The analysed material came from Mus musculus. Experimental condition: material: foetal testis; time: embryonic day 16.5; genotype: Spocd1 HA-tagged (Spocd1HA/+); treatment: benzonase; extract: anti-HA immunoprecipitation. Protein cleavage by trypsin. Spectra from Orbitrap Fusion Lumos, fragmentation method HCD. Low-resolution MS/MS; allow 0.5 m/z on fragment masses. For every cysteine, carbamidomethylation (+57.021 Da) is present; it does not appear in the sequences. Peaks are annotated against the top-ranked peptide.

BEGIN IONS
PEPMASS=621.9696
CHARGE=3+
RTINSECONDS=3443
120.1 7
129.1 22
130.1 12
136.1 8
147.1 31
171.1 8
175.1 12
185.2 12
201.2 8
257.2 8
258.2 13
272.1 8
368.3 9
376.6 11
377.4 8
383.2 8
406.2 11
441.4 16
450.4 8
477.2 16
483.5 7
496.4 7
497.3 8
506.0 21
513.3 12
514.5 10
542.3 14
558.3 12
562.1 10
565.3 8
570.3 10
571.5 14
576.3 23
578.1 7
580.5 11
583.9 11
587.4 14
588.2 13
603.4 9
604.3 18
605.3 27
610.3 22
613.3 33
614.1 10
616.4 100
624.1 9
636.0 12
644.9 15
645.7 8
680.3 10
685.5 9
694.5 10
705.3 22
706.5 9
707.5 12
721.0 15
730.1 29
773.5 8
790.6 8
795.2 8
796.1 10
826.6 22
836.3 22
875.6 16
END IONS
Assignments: 147.1: y1+ +K, 406.2: y3+ +MQ, 477.2: y4+ +A, 576.3: y5+ +V, 705.3: y6+ +E, 836.3: y7+ +M, 513.3: b4+, 450.4: b7++ +KEE, 580.5: b9++ +EM, 644.9: b10++ +E, 694.5: b11++ +V, 730.1: b12++ +A, 558.3: y5-H2O+, 685.5: b11-H2O++, 613.3: a5+
Proposed peptide: QLRDKEEEMEVAMQK, probability 0.99
Modified residues: none; Formula: C76H130N22O28S2; Calculated monoisotopic mass: 1862.8866 Da; Mass error: +0.2 ppm; Intensity explained: 29%; Cleavages seen: 8 of 14; Species: Mus musculus; Neutral mass: 1862.887 Da